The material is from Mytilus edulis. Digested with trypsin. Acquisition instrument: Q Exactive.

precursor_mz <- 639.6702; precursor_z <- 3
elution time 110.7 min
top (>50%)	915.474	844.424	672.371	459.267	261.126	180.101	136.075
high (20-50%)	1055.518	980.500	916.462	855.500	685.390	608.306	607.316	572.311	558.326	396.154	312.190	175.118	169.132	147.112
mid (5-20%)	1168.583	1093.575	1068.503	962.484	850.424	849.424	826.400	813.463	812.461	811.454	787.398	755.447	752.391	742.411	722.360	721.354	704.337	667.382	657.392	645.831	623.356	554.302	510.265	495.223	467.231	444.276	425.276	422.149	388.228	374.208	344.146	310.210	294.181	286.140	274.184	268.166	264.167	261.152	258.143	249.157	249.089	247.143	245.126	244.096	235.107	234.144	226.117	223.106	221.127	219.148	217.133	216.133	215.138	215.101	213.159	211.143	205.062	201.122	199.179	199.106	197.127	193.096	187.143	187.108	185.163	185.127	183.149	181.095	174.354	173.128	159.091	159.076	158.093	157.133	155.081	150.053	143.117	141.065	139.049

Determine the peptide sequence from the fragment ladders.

Precursor at m/z 639.6702 and 3+, hence neutral mass 1915.989 Da.

y ions read from the C-terminal end; the starting point is water plus a proton (19.018):
y1 175.118: +156.100 = R
y2 274.184: +99.066 = V
y3 388.228: +114.044 = N
y4 459.267: +71.039 = A
y5 558.326: +99.059 = V
y6 672.371: +114.045 = N
y7 787.398: +115.027 = D
y8 844.424: +57.026 = G
y9 915.474: +71.050 = A
Last y ion to whole peptide (MH+): 1001.52 = a gap, not read here

b ladder, starting at 1.007 for a proton, read from the N-terminus:
b2 261.126: +260.119 = a gap consistent with L/I + M(+15.99), or P + Y
b3 374.208: +113.082 = L/I
b5 572.311: +198.103 = a gap consistent with P + T
b6 685.390: +113.079 = L/I
b8 855.500: +170.110 = a gap consistent with A + V, or G + L/I

Joining the ladders at b 855.500 and y 915.474: 147.03 = M(+15.99)

These steps get as far as (260.119 Da)L(198.103 Da)L(170.110 Da)M[Oxidation]AGDNVANVR, leaving the gaps open. I and L are not distinguished.

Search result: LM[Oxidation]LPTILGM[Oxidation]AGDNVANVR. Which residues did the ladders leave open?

260.119: LM[Oxidation], 260.119 by calculation
198.103: PT, 198.100 by calculation
170.110: LG, 170.106 by calculation
Its calculated mass is 1915.986 Da, and the precursor gives 1915.989.

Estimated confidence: 0.99
Peak annotations: y1-NH3 158.09, y1 175.12, b2-CH4SO 197.13, b2 261.13, y2 274.18, internal LPT-H2O 294.18, b3-CH4SO 310.21, internal LPT 312.19, b3 374.21, y3 388.23, internal LPTI 425.28, y4 459.27, b5-H2O 554.30, y5 558.33, b5 572.31, a6 657.39, b6-H2O 667.38, y6 672.37, b6 685.39, y7 787.40, y8-H2O 826.40, y8 844.42, b8 855.50, y9 915.47, y11-CH4SO 1055.52